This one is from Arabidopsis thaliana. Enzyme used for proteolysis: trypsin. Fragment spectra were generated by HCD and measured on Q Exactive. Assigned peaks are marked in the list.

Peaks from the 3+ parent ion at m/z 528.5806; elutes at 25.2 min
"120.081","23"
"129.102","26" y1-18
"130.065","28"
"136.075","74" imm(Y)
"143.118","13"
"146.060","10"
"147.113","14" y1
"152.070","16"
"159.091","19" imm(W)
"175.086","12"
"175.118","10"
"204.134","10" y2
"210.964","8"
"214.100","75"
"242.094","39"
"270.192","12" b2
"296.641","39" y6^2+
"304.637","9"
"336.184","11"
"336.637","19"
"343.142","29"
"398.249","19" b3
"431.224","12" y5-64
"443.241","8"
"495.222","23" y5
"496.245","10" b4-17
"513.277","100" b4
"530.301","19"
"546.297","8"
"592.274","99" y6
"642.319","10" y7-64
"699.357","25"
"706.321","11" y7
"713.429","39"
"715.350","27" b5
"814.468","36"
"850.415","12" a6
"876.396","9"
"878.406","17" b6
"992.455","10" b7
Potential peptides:
1. RLQDW[Oxidation]YNPGSM[Oxidation]GK | 70%